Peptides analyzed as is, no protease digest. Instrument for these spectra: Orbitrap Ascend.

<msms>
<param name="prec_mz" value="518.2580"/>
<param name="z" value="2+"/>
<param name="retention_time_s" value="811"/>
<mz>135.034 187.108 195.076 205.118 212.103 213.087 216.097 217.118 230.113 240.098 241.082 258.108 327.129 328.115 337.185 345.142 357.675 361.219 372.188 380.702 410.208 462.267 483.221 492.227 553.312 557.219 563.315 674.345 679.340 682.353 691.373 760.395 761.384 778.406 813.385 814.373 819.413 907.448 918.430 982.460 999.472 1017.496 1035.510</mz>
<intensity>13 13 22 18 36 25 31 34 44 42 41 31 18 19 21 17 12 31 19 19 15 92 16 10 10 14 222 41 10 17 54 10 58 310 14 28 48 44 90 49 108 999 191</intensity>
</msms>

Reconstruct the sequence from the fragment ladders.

Precursor neutral mass is 1034.501 Da (m/z 518.2580, charge state 2+).

y ions read from the C-terminal end; the starting point is water plus a proton (19.018):
y2 205.118: +186.100 = a gap, perhaps S + V
y3 361.219: +156.101 = R
y4 462.267: +101.048 = T
y5 563.315: +101.048 = T
y6 691.373: +128.058 = Q
y7 778.406: +87.033 = S
y8 907.448: +129.042 = E
Remaining mass between the last y ion and MH+: 128.06 = Q

In the b series, reading runs from the N-terminus and begins at a proton (1.007):
b2 258.108: +257.101 = a gap, perhaps A + W, or E + Q
b3 345.142: +87.034 = S
b? 918.430: +573.288 = residues not identified by this step
Remaining mass between the last b ion and MH+ - H2O: 99.07 = V

The complement of y 205.118 lies 87.03 from b 918.430: S

It matches QESQTTRSV, which is 1034.499 Da by calculation.

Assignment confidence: near certain
Peak identities: 187.108 y2-H2O | 205.118 y2 | 216.097 int(SQ) | 230.113 a2 | 240.098 b2-H2O | 241.082 b2-NH3 | 258.108 b2 | 327.129 b3-H2O | 328.115 b3-NH3 | 337.185 y6-H2O^2 | 345.142 b3 | 361.219 y3 | 380.702 y7-H2O^2 | 462.267 y4 | 557.219 b5-NH3 | 563.315 y5 | 674.345 y6-NH3 | 691.373 y6 | 760.395 y7-H2O | 761.384 y7-NH3 | 778.406 y7 | 813.385 b7-H2O | 814.373 b7-NH3 | 907.448 y8 | 918.430 b8 | 1035.510 precursor